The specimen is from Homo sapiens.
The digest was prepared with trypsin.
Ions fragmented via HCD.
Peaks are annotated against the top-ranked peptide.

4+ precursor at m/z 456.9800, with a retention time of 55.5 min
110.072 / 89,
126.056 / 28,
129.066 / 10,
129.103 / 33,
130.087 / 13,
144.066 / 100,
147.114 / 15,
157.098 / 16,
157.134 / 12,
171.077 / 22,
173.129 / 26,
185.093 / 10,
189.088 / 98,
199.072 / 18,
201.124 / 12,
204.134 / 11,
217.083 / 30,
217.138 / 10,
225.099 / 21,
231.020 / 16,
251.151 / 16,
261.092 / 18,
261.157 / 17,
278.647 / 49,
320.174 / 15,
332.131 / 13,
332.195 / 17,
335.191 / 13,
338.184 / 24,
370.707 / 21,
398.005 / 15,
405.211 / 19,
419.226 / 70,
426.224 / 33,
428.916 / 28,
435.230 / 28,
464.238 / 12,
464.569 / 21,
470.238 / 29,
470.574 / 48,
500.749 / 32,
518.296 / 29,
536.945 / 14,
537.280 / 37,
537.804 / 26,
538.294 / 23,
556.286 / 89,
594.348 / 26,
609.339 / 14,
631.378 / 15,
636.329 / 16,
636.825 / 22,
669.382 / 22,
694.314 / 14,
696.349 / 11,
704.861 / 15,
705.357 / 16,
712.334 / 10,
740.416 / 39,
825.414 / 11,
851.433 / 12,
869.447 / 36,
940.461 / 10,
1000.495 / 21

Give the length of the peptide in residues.
The peptide has 18 residues.

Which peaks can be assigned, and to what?
147.114 (y1); 204.134 (y2); 261.157 (y3); 332.195 (y4); 419.226 (y5); 556.286 (y6); 278.647 (y6^2); 335.191 (y7^2); 740.416 (y8); 370.707 (y8^2); 869.447 (y9); 435.230 (y9^2); 1000.495 (y10); 500.749 (y10^2); 636.329 (y13^2); 704.861 (y14^2); 470.238 (y14^3); 536.945 (y16^3); 217.083 (b2); 712.334 (b7); 825.414 (b8); 129.103 (y1-18); 130.087 (y1-17); 851.433 (y9-18); 426.224 (y9-18^2); 696.349 (y14-17^2); 199.072 (b2-18); 694.314 (b7-18); 189.088 (a2); 129.066 (AG internal); 173.129 (SL-28 internal); 201.124 (SL internal); 225.099 (HS internal); 251.151 (LH internal); 261.092 (ME internal); 320.174 (SLH-18 internal); 332.131 (MEA internal); 338.184 (SLH internal); 110.072 (imm. H); 470.574 (y14^3 iso1); 636.825 (y13^2 iso1); 705.357 (y14^2 iso1)

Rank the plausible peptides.
DTSLHSALMEAIHSAGGK
Confidence: almost certain
Competing matches: none close

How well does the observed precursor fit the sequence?
The computed m/z is 456.9782; the error is therefore +4.0 ppm.

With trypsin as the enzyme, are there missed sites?
No, none.

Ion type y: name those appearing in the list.
y1, y2, y3, y4, y5, y6, y7, y8, y9, y10, y13, y14 and y16.